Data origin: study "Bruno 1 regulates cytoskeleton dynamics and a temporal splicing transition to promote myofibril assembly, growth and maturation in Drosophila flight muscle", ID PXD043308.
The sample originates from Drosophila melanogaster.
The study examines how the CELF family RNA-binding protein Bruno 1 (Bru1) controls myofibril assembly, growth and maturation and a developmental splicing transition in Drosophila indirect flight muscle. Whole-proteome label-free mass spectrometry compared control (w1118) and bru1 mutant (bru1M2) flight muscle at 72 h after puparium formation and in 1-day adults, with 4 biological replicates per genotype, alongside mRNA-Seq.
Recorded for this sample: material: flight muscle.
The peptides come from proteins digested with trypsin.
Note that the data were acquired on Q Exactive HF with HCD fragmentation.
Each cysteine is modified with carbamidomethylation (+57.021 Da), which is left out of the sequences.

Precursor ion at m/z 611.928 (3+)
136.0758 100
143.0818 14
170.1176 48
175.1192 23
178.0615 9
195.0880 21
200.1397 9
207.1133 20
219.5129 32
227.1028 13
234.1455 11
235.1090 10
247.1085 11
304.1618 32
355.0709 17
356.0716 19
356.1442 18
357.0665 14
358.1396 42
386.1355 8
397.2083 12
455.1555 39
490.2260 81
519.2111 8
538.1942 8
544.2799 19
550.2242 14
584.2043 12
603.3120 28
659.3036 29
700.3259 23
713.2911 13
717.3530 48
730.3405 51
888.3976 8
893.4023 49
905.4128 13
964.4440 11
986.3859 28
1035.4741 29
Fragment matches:
mz,ion
175.1192,y1 +R
304.1618,y2 +E
490.2260,y4 +GE
603.3120,y5 +L
717.3530,y6 +N
905.4128,y8 +GM
195.0880,b2 +GH
550.2242,b5 +PEE
713.2911,b6 +Y
986.3859,b9 +TDG
700.3259,y6-17
227.1028,int(PE)
356.1442,int(PEE)
519.2111,int(PEEY)
136.0758,immonium Y
Peptide candidates:
1. GHPEEYTDGMNLGEER (confidence 99%)
Molecular formula: C75H112N22O30S
Monoisotopic mass: 1832.7635 Da
Intensity explained: 47%
Bonds covered: 10 of 15
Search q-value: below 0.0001
Source protein: Calcium-transporting ATPase (PMCA, Q59DP9)
Position in protein: 1068-1083
Measured neutral mass: 1832.762 Da